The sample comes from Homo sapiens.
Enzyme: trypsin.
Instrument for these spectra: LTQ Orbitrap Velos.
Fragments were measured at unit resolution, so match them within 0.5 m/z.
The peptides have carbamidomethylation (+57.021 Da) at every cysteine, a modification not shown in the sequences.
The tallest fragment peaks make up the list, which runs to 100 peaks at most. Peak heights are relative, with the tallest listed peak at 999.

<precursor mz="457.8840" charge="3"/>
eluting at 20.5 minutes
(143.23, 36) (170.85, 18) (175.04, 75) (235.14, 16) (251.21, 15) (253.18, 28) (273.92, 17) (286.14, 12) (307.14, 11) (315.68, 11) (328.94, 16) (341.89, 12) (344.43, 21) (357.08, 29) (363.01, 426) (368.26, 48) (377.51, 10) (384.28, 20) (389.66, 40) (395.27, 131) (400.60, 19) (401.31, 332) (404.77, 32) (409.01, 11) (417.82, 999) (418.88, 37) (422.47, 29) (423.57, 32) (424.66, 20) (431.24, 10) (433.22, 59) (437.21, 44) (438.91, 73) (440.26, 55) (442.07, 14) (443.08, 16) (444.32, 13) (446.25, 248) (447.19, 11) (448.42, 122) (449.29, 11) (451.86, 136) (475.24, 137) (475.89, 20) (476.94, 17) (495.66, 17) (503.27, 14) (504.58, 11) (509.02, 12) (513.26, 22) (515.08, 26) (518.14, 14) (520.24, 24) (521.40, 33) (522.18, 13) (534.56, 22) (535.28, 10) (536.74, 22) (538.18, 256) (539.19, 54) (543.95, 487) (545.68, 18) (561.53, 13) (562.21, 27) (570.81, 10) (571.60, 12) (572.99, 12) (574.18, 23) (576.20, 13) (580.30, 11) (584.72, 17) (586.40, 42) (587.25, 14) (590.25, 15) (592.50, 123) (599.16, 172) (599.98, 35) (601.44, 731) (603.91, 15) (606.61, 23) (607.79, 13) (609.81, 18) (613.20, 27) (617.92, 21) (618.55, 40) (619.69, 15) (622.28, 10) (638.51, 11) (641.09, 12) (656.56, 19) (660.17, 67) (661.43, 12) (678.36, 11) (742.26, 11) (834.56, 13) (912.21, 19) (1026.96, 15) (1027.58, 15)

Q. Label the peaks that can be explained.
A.
175.04: y1 +R
446.25: y3 +RD
344.43: y6^2 +GPS
417.82: y7^2 +F
475.24: y8^2 +D
543.95: y9^2 +H
363.01: y9^3
601.44: y10^2 +D
401.31: y10^3
538.18: b5
599.16: b11^2
613.20: y5-17
592.50: y10-18^2
520.24: b5-18
143.23: a2
395.27: y10-18^3 or a4
451.86: p-18^3
447.19: y3 iso1
539.19: b5 iso1

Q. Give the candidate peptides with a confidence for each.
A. GLDHDFGPSRDR
Certainty: 0.99